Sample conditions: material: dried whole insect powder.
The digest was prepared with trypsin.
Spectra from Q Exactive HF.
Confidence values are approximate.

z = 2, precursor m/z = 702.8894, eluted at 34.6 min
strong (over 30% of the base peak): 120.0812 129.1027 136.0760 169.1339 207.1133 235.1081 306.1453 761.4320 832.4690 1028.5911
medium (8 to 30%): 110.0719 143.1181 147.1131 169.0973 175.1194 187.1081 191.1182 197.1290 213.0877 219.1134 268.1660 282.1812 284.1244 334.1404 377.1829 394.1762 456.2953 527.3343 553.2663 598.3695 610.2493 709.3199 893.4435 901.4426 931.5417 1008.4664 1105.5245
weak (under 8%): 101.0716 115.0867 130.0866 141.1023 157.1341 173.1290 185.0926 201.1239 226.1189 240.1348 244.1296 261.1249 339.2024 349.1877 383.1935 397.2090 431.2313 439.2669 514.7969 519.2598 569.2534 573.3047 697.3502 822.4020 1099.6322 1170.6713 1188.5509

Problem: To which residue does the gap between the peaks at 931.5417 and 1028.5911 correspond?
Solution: The two peaks differ by 97.0494; this matches proline (P), residue mass 97.0528.

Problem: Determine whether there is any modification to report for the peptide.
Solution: Nope.

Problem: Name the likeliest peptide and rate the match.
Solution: AYAAPVAYAAPALR
Reliability: high
Not ruled out: none in contention

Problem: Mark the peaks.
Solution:
- 136.08: immonium Y
- 141.10: internal AP-CO
- 169.10: internal AP
- 169.13: internal PV-CO
- 175.12: y1
- 197.13: internal PV
- 207.11: a2
- 235.11: b2
- 240.13: internal AAP
- 268.17: internal APV
- 282.18: internal PAL
- 306.15: b3
- 339.20: internal AAPV
- 349.19: a4
- 377.18: b4
- 431.23: internal PVAY
- 439.27: y4-NH3
- 456.30: y4
- 514.80: y10 2+
- 527.33: y5
- 573.30: b6
- 598.37: y6
- 761.43: y7
- 832.47: y8
- 931.54: y9
- 1028.59: y10
- 1099.63: y11
- 1170.67: y12
Probable second peptide in the scan: VSIPDALVTDC[+57.0215]SK, charge 2, m/z 702.86; its peaks: y1 147.11, b2 187.11, y3 394.18, y5 610.25, y6 709.32, y7 822.40, y8 893.44, y9 1008.47, y10 1105.52